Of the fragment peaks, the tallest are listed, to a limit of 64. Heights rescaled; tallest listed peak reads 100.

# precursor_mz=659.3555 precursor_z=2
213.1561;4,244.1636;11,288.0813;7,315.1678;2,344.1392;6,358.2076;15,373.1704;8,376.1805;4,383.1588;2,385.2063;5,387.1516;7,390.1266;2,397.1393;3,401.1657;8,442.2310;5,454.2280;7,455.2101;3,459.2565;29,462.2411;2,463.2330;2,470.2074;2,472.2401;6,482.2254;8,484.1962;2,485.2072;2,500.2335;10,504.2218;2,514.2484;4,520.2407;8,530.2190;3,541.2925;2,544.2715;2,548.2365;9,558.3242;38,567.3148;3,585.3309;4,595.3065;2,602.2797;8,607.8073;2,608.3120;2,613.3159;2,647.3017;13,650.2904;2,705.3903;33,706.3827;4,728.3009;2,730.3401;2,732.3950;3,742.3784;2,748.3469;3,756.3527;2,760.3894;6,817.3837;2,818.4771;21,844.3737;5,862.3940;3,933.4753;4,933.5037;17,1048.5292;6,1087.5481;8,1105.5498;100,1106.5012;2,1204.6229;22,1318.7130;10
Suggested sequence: LVGDDLFVTNPK 99%
Formula: C60H96N14O19; Backbone bonds with an ion: 10 of 11; Source protein: Enolase (eno, B8GW68); Organism: Caulobacter vibrioides; Precursor neutral mass: 1316.696 Da; Residues whose order the peaks leave open: P11-K12
Assigned peaks:
213.1561;4 [b2],244.1636;11 [y2],288.0813;7 [internal GDD],315.1678;2 [internal VTN],344.1392;6 [?],358.2076;15 [y3],373.1704;8 [?],376.1805;4 [?],383.1588;2 [?],385.2063;5 [b4],387.1516;7 [internal VGDD],390.1266;2 [?],397.1393;3 [?],401.1657;8 [internal GDDL],442.2310;5 [y4-NH3],454.2280;7 [?],455.2101;3 [?],459.2565;29 [y4],462.2411;2 [?],463.2330;2 [?],470.2074;2 [?],472.2401;6 [a5],482.2254;8 [b5-H2O],484.1962;2 [?],485.2072;2 [?],500.2335;10 [b5],504.2218;2 [?],514.2484;4 [?],520.2407;8 [?],530.2190;3 [?],541.2925;2 [y5-NH3],544.2715;2 [y10-H2O++],548.2365;9 [?],558.3242;38 [y5],567.3148;3 [?],585.3309;4 [?],595.3065;2 [b6-H2O],602.2797;8 [?],607.8073;2 [?],608.3120;2 [?],613.3159;2 [b6],647.3017;13 [?],650.2904;2 [?],705.3903;33 [y6],706.3827;4 [?],728.3009;2 [?],730.3401;2 [?],732.3950;3 [a7],742.3784;2 [b7-H2O],748.3469;3 [?],756.3527;2 [?],760.3894;6 [b7],817.3837;2 [?],818.4771;21 [y7],844.3737;5 [?],862.3940;3 [?],933.4753;4 [?],933.5037;17 [y8],1048.5292;6 [y9],1087.5481;8 [y10-H2O],1105.5498;100 [y10],1106.5012;2 [?],1204.6229;22 [y11],1318.7130;10 [?]

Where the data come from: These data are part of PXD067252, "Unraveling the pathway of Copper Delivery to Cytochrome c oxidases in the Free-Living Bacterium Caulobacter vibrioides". In terms of species, the sample is from Caulobacter vibrioides NA1000. Sample details: strain: NA1000; material: whole cells. Proteolysis: trypsin. Data were collected on timsTOF Pro.